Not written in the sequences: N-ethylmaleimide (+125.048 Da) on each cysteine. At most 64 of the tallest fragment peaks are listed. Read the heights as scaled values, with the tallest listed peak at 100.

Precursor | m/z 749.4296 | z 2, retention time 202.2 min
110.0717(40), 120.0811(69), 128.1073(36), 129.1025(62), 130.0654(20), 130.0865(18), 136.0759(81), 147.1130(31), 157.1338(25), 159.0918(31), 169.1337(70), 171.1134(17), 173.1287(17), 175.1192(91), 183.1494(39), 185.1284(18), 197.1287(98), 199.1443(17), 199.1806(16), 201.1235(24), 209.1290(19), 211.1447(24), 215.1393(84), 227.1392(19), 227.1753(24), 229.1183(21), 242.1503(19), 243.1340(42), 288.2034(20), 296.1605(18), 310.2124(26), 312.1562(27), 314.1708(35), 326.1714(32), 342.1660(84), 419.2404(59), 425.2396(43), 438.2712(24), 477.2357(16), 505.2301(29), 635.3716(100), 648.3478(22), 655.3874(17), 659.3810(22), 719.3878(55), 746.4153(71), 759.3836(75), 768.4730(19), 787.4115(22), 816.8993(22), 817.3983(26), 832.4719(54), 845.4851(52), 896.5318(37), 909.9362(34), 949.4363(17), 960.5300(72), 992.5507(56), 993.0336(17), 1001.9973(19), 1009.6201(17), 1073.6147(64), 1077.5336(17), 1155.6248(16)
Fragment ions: 175.1192 = y(1) +R; 288.2034 = y(2) +I; 648.3478 = y(5) +NM[+15.9949]V; 719.3878 = y(6) +A; 832.4719 = y(7) +I; 960.5300 = y(8) +Q; 1073.6147 = y(9) +I; 635.3716 = y(11)++ +PV; 229.1183 = b(2) +ID; 326.1714 = b(3) +P; 425.2396 = b(4) +V; 655.3874 = y(6)-CH4SO; 768.4730 = y(7)-CH4SO; 896.5318 = y(8)-CH4SO; 1009.6201 = y(9)-CH4SO; 201.1235 = a(2); 310.2124 = int. PVI; 312.1562 = int. DPV; 438.2712 = int. PVIQ
What it could be:
1. IDPVIQIANM[+15.9949]VIR (very high, 99%)
Theoretical neutral mass: 1496.8385 Da
Share of listed intensity explained: 32%
Cleavages seen: 9 of 12
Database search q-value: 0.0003
Protein: DNA polymerase delta catalytic subunit (PolD1, P54358)
Organism: Drosophila melanogaster
Precursor neutral mass: 1496.845 Da

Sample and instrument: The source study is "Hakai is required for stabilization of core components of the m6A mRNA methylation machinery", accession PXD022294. The biological material was derived from Drosophila melanogaster. Sample details: strain: S2R+; material: cells; genotype: control knockdown (lacZ dsRNA). Enzymatic digestion was performed using trypsin. The measurements used Q Exactive Plus as the mass spectrometer and HCD for fragmentation.